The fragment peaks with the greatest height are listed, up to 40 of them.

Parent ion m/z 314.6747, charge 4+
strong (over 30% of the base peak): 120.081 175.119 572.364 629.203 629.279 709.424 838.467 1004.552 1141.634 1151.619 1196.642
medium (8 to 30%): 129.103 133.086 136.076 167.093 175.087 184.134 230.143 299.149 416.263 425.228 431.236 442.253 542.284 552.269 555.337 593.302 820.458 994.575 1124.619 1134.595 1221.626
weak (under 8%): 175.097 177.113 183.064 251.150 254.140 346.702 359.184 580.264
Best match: NFREHIQRR
Certainty: near certain, 99%
Theoretical neutral mass: 1254.6694 Da
Precursor error: +0.2 ppm
Explained intensity: 45%
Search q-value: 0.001
Species: Homo sapiens
Neutral mass: 1254.670 Da
Order not fixed by the main ion series: Q7-R8
Peak identities: y1 175.119; y3^2 230.143; y4 572.364; y5 709.424; y6 838.467; y7 994.575; y8 1141.634; y3-NH3 442.253; y4-NH3 555.337; y5-NH3^2 346.702; y6-H2O 820.458; y8-NH3 1124.619; HI internal 251.150; imm. F 120.081

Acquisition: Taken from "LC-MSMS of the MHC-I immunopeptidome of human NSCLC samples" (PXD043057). The analysed material came from Homo sapiens. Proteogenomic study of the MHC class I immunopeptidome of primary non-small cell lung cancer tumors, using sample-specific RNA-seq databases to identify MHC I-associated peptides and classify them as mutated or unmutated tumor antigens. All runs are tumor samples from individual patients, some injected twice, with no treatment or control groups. Sample details: material: lung tumor tissue; clinical group: non-small cell lung carcinoma; extract: MHC class I immunoprecipitation (W6/32), eluted peptides. The peptides were measured without protease digestion. The spectra were recorded on orbitrap.